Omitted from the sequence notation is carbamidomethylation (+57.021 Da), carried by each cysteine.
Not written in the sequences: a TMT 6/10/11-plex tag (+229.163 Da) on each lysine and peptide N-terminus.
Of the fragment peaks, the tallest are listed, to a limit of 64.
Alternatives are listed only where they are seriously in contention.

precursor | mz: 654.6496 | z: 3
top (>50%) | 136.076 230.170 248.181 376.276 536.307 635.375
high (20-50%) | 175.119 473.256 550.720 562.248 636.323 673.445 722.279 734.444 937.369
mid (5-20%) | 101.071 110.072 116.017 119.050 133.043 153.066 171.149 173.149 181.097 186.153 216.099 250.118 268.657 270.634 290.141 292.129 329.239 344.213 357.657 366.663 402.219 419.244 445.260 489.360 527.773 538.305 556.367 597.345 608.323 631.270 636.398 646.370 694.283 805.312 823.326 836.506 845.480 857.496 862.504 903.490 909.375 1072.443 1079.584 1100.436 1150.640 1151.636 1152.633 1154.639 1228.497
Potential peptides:
#1 GDCCTNYQVVCK, probability 99%
Mods: only the fixed ones
Monoisotopic mass: 1960.9211 Da
Mass error: +3.0 ppm
Bond coverage: 10 of 11
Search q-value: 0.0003
Stretches of unproven order: G1-D2
What each peak is:
immonium Q 101.071
immonium C(cam) 133.043
immonium Y 136.076
int. TN 216.099
whole tag 230.170
y2 2+ 268.657
int. YQ 292.129
y1 376.276
b2 402.219
y2 536.307
b3 562.248
y3 635.375
a4 694.283
b4 722.279
y4 734.444
b5-H2O 805.312
b5 823.326
y5-NH3 845.480
y5 862.504
a6 909.375
b6 937.369
a7 1072.443
b7 1100.436
b8 1228.497

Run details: Sample origin: Canis lupus familiaris. Recorded for this sample: material: cerebrospinal fluid; multiplexed groups: intervertebral disc herniation and healthy control, with pooled internal standard. Proteolysis was carried out with trypsin. Note that the instrument was Q Exactive Plus.